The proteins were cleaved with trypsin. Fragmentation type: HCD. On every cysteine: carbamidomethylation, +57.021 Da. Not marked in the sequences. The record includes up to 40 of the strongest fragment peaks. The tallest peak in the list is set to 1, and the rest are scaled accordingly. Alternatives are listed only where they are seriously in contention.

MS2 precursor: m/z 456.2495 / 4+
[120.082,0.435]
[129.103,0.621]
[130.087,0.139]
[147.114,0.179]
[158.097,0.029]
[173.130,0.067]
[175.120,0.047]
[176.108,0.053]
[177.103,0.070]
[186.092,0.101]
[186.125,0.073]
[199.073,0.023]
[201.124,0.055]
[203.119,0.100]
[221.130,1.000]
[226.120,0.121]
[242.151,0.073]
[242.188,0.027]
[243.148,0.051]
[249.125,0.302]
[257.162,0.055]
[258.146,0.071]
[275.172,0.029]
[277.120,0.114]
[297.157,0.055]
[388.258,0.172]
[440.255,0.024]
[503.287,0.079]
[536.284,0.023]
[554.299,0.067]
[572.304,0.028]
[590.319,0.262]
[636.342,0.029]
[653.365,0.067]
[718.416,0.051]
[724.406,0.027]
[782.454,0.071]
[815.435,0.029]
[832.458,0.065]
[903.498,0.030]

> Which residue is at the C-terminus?
K, that is, lysine.

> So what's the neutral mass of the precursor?
The expression (m/z − 1.00728) × 4 evaluates to 1820.969 Da.

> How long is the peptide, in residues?
A total of 16 residues.

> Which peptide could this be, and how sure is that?
TFESLKNVANKSDLQK (confidence 99%)

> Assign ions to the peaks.
120.082 = F immonium | 129.103 = y1-H2O | 130.087 = y1-NH3 | 147.114 = y1 | 173.130 = internal-SL-CO | 201.124 = internal-SL | 221.130 = a2 | 242.151 = internal-LQ | 242.188 = internal-LK | 243.148 = internal-KN | 249.125 = b2 | 257.162 = y2-H2O | 258.146 = y2-NH3 | 275.172 = y2 | 277.120 = internal-FE | 388.258 = y3 | 503.287 = y4 | 572.304 = y5-H2O | 590.319 = y5 | 718.416 = y6 | 815.435 = y7-NH3 | 832.458 = y7 | 903.498 = y8

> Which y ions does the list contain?
y1, y2, y3, y4, y5, y6, y7 and y8.

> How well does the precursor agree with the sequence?
A theoretical m/z of 456.2481 puts the error at +3.1 ppm.

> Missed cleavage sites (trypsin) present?
It contains 2, located after K6 and K11.

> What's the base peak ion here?
The peak at m/z 221.130 is assigned to a2, which represents the first 2 residues (TF), charge 1+, minus CO.